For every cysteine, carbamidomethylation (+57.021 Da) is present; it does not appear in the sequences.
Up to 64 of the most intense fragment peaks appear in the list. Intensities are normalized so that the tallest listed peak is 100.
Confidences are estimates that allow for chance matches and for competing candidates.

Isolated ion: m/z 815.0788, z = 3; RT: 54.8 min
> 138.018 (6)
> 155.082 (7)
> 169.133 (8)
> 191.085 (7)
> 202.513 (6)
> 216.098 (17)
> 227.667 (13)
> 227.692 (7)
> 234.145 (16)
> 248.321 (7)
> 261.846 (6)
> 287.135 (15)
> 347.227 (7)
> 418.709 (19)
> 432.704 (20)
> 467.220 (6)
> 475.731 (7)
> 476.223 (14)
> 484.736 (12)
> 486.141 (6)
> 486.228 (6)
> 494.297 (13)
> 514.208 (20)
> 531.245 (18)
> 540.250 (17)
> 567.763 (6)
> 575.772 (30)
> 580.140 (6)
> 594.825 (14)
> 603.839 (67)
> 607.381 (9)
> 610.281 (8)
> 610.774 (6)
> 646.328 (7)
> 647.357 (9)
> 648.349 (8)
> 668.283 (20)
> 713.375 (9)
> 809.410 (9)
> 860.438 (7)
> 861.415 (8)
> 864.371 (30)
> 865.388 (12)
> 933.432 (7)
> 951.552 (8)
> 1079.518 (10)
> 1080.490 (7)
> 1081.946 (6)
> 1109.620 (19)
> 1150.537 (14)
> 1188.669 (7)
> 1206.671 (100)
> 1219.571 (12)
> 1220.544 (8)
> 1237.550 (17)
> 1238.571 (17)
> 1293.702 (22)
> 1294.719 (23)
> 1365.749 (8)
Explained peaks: 234.145 y2, 347.227 y3, 494.297 y4, 607.381 y5, 951.552 y9, 1109.620 y11, 1206.671 y12, 603.839 y12++, 1293.702 y13, 647.357 y13++, 514.208 b5, 668.283 b7, 432.704 b9++, 476.223 b10++, 540.250 b11++, 1150.537 b12, 575.772 b12++, 1237.550 b13, 1188.669 y12-H2O, 933.432 b10-H2O, 467.220 b10-H2O++, 531.245 b11-H2O++, 1220.544 b13-NH3, 610.281 b13-H2O++, 610.774 b13-NH3++, 191.085 a2, 809.410 prec-NH3+++, 155.082 internal PG, 216.098 internal SQ, 287.135 internal SQA
Peptide call: SMAHSPGPVSQASPGTSSAVLFLSK
How sure: 99%
Monoisotopic mass: 2442.2213 Da | Precursor error: -2.8 ppm | Intensity explained: 65% | Backbone bonds with an ion: 13 of 24 | Species: Homo sapiens | Observed mass: 2442.215 Da | Residues the ladder does not order: S1-S5, P6-G7, P8-V9, G15-T16, S17-V20, S24-K25

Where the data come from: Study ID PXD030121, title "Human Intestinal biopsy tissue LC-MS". Organism(s): Homo sapiens. Sample details: material: colon biopsy tissue; clinical group: severe ulcerative colitis; treatment: none (no infliximab history). Digestion enzyme: trypsin. How were the spectra acquired? On Orbitrap Exploris 480, using HCD.